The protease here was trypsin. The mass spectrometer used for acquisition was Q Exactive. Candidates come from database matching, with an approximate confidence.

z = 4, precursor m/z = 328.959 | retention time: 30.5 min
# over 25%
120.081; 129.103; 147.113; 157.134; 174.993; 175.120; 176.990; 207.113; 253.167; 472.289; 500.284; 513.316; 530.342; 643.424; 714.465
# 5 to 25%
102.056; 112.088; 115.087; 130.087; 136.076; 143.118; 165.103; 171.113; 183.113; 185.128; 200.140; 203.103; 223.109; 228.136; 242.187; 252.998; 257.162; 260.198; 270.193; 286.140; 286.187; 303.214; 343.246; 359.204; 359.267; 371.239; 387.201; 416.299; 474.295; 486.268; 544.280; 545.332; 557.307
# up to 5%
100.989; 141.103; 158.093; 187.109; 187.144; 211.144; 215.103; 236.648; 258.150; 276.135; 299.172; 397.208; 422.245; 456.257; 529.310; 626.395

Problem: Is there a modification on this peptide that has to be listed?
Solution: The answer is no.

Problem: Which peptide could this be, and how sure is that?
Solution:
1. LRTEVALNIKR - 0.99

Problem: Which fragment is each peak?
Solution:
* 175.120 = y1
* 303.214 = y2
* 416.299 = y3
* 530.342 = y4
* 643.424 = y5
* 714.465 = y6
* 270.193 = b2
* 371.239 = b3
* 500.284 = b4
* 158.093 = y1-NH3
* 286.187 = y2-NH3
* 200.140 = y3-NH3++
* 513.316 = y4-NH3
* 257.162 = y4-NH3++
* 626.395 = y5-NH3
* 253.167 = b2-NH3
* 343.246 = a3
* 472.289 = a4
* 143.118 = int VA-CO
* 157.134 = int AL-CO
* 171.113 = int VA
* 185.128 = int AL
* 228.136 = int LN
* 242.187 = int IK
* 299.172 = int ALN
* 387.201 = int RTE
* 486.268 = int RTEV
* 102.056 = imm E
* 112.088 = imm R-NH3

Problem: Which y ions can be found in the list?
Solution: y1, y2, y3, y4, y5 and y6.